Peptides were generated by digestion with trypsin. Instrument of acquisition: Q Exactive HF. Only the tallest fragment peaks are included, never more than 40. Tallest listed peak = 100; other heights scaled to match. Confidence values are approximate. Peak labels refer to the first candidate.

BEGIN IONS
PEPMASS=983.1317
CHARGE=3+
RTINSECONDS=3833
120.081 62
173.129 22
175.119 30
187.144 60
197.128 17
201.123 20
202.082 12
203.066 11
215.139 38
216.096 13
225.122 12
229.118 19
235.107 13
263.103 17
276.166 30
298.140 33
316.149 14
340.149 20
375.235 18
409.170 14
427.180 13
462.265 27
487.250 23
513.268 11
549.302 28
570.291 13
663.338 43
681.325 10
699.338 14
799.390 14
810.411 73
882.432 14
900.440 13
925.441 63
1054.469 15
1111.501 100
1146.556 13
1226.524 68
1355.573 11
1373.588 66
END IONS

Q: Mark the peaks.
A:
ion	m/z
y1	175.119
y2	276.166
y3	375.235
y4	462.265
y5	549.302
y6	663.338
y7	810.411
y8	925.441
y9	1054.469
y10	1111.501
y11	1226.524
y12	1373.588
b2	215.139
b5	487.250
b11	1146.556
y12-H2O	1355.573
b2-H2O	197.128
b6-H2O	570.291
b7-NH3	699.338
b8-H2O	799.390
b9-H2O	900.440
a2	187.144
internal-LS-CO	173.129
internal-LS	201.123
internal-SN	202.082
internal-DS	203.066
internal-VE	229.118
internal-FD-CO	235.107
internal-FD	263.103
internal-IDS-H2O	298.140
internal-IDS	316.149
imm F	120.081

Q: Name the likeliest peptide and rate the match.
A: TLSNATQTTVEIDSLFDGEDFNSSVTR
Est. probability: 0.99

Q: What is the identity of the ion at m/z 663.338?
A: m/z 663.338 is due to y6, that is, the last 6 residues (NSSVTR), charge 1+.

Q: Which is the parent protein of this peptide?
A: non-chaperonin molecular chaperone ATPase (ALT_9371, A0AAN6BNY4, Aspergillus lentulus), residues 277 to 303 (shared; other genes: 1).

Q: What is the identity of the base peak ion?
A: The signal at m/z 1111.501 is annotated y10: the last 10 residues (GEDFNSSVTR), charge 1+.